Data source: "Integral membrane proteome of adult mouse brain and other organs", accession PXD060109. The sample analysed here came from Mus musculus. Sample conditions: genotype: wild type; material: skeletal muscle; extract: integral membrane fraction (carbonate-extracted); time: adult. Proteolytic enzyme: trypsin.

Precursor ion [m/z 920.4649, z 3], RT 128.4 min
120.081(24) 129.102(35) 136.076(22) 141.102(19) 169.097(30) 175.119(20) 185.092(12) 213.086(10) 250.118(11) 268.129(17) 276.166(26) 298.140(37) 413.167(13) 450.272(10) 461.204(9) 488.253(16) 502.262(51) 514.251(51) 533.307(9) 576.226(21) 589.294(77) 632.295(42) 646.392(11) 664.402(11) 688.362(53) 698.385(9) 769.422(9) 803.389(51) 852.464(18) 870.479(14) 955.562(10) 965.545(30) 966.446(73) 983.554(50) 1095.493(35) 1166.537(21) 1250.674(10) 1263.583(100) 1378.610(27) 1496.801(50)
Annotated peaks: y1 175.12; y2 276.17; y4 502.26; y5 589.29; y6 688.36; y7 803.39; y8 966.45; y9 1095.49; y10 1166.54; y11 1263.58; y11 2+ 632.30; y12 1378.61; b4 488.25; b6 698.39; b7 769.42; b8 870.48; b9 983.55; b14 1496.80; b8-H2O 852.46; b9-H2O 965.55; b12-H2O 1250.67; a9 955.56; PA-CO internal 141.10; PA internal 169.10; PS internal 185.09; DP internal 213.09; PAE internal 298.14; DPAE internal 413.17; PAPLA internal 450.27; PAEY internal 461.20; PSTLD internal 514.25; PAEYD internal 576.23; immonium Y 136.08
Possible identities:
* (fo)-YKPAPLATLPSTLDPAEYDVSPETR [more likely than not, 70%]
* something unlisted [less likely, 30%]
Observed mass: 2758.373 Da